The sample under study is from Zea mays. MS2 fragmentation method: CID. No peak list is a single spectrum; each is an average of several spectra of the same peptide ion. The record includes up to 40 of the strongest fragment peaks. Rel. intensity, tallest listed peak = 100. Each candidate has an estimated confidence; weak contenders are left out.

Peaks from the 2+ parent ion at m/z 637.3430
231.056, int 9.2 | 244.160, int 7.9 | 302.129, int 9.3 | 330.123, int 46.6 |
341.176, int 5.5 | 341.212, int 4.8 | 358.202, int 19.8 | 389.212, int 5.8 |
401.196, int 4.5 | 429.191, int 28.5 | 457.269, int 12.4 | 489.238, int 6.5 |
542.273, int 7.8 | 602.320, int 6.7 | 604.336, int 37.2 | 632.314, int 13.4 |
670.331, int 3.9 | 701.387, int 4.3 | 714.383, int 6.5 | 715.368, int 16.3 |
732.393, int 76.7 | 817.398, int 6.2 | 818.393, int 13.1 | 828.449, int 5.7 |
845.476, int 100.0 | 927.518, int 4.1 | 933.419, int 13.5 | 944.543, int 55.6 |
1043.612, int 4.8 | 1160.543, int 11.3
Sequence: DDVVIQFVNPK (almost certain)
Formula: C58H92N14O18
Theoretical neutral mass: 1272.6714 Da
Bonds covered: 8 of 10
Order taken from the database: P10-K11
Assigned peaks:
y2 244.16
y3 358.20
y4 457.27
y5 604.34
y6 732.39
y7 845.48
y8 944.54
y9 1043.61
b2 231.06
b3 330.12
b4 429.19
b5 542.27
b6 670.33
b7 817.40
y3-NH3 341.18
y6-NH3 715.37
y7-NH3 828.45
y8-NH3 927.52
a3 302.13
a4 401.20
internal VIQ 341.21
internal IQF 389.21
internal QFVN 489.24